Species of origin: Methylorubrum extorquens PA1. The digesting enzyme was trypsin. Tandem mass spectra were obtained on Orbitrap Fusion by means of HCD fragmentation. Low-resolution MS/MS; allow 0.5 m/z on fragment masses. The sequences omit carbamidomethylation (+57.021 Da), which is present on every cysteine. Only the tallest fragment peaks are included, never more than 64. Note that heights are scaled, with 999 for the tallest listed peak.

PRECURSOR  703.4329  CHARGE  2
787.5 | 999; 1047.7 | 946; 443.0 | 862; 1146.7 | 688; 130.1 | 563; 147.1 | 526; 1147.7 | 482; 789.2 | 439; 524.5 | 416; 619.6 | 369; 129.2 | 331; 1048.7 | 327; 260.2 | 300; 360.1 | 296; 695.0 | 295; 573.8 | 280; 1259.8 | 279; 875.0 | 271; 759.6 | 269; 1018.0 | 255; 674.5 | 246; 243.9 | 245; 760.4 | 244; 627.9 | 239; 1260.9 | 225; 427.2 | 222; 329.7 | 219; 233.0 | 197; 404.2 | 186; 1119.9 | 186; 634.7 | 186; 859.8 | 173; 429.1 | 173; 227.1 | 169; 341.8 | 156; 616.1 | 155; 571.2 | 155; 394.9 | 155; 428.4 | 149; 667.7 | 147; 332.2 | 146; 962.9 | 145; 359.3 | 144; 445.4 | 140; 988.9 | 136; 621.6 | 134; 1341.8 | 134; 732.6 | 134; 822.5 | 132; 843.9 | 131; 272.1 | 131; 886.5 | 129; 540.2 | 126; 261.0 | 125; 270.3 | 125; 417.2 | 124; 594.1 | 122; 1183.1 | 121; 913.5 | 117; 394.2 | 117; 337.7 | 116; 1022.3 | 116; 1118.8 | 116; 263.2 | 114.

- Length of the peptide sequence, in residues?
  The peptide is 12 residues long.

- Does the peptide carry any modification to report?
  None.

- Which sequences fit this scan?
  #1 SRFLGLLPYVIK: confident, 99%

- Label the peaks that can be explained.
  y1-18 (129.2) | y1 (147.1) | b2-17 (227.1) | y2 (260.2) | b6^2 (337.7) | y3 (359.3) | b8^2 (443.0) | b9^2 (524.5) | y5 (619.6) | b6 (674.5) | y6 (732.6) | a7 (759.6) | b7 (787.5) | b9 (1047.7) | b9 M+1 (1048.7) | b10 (1146.7) | b10 M+1 (1147.7) | b11 (1259.8) | b11 M+1 (1260.9)

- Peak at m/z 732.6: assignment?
  At m/z 732.6 the ion is y6, which denotes the last 6 residues (LPYVIK), charge 1+.